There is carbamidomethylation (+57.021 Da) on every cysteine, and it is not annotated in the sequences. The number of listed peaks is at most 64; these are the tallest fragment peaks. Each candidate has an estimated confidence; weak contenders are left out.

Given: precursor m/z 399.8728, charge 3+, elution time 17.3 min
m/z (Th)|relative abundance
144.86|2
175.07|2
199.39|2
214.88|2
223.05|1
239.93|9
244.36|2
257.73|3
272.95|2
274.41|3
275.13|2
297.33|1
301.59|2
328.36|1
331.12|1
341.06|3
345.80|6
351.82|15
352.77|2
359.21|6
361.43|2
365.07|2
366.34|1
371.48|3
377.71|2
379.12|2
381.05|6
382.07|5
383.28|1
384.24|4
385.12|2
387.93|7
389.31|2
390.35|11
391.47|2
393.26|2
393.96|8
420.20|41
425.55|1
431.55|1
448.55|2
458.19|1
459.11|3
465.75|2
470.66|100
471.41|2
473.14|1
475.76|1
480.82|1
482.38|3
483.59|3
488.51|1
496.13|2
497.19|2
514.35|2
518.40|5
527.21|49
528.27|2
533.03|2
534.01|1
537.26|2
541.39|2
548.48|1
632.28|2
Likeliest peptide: GSITPGHPEFR [firm, 99%]
PTMs: none
Monoisotopic mass: 1196.5938 Da
Mass error: +2.3 ppm
Cleavages seen: 4 of 10
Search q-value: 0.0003
Protein match: Transketolase (Amuc_0530, B2UNZ8)
Protein's organism: Akkermansia muciniphila
Precursor neutral mass: 1196.597 Da
Assignments: y1 175.07; b3-H2O 239.93; y9³⁺ 351.82; b4 359.21; y7²⁺ 420.20; y8²⁺ 470.66; y9²⁺ 527.21

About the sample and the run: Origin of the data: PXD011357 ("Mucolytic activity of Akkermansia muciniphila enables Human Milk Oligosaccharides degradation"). The sample derives from Akkermansia muciniphila ATCC BAA-835. Recorded for this sample: strain: Muc T (ATCC BAA-835); material: cells; genotype: wild type; medium: basal medium with 0.5% purified mucin; time: 15 h. Cleaved with trypsin. The spectra come from LTQ Orbitrap, and fragmentation was by CID. Expect fragment mass errors of up to 0.5 m/z.